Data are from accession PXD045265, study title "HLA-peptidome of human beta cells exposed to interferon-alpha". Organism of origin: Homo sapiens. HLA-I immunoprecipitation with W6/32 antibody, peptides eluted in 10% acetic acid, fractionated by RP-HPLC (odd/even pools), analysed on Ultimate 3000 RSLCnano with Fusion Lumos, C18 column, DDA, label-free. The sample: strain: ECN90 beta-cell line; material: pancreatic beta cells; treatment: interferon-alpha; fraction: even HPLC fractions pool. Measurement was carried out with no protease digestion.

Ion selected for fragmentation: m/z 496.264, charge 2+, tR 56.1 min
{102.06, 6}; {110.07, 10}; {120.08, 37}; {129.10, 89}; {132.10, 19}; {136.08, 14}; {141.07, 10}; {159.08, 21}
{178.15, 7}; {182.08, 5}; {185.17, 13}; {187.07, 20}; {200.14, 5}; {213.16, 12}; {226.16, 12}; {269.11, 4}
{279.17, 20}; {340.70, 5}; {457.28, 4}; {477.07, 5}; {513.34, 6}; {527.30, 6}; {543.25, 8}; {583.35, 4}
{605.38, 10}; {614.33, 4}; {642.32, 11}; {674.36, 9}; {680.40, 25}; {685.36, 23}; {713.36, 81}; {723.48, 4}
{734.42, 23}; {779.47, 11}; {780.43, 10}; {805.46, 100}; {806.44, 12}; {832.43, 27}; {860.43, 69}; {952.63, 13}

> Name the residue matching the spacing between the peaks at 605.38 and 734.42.
A gap of 129.04 fits glutamate (E), residue mass 129.04.

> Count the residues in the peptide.
9 residues in total.

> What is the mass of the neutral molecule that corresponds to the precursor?
990.513 Da, obtained as 2 × (m/z − 1.00728).

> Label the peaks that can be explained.
102.06 is E immonium; 120.08 is F immonium; 132.10 is y1; 159.08 is a2; 187.07 is b2; 279.17 is y2; 543.25 is b5; 605.38 is y5; 614.33 is a6; 642.32 is b6; 685.36 is a7; 713.36 is b7; 734.42 is y6; 805.46 is y7; 832.43 is a8; 860.43 is b8

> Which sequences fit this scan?
GEAERVAFL 0.99

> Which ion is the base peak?
The signal at m/z 805.46 corresponds to y7, namely the last 7 residues (AERVAFL), charge 1+.